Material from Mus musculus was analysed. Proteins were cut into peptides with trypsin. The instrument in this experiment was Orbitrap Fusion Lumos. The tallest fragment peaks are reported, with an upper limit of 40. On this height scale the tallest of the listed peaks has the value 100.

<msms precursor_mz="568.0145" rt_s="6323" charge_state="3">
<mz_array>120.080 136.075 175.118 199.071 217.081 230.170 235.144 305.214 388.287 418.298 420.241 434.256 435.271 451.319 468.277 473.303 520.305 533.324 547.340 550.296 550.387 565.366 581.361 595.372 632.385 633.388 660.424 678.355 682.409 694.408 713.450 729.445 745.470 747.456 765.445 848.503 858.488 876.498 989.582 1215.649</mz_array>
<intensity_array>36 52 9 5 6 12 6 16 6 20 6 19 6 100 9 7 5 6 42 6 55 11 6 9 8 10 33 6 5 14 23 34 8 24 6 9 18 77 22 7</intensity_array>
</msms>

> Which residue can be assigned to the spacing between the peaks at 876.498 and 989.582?
The spacing comes out at 113.084. That corresponds to leucine or isoleucine (L/I), residue mass 113.084.

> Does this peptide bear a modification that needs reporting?
Yes, it bears a TMTpro tag on the N-terminus and a TMTpro tag on K9.

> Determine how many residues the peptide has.
9 residues in total.

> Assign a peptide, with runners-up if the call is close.
(tmtpro)-ELLSELYVK(tmtpro) (very strong, 99%)

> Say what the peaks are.
136.075 [Y immonium]; 199.071 [int(SE-H2O)]; 217.081 [int(SE)]; 305.214 [whole tag]; 434.256 [b1]; 451.319 [y1]; 547.340 [b2]; 550.387 [y2]; 660.424 [b3]; 713.450 [y3]; 729.445 [b4-H2O]; 747.456 [b4]; 848.503 [a5]; 858.488 [b5-H2O]; 876.498 [b5]; 989.582 [b6]

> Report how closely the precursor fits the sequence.
With a calculated m/z of 568.0143, the error comes to +0.4 ppm.

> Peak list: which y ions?
y1, y2 and y3.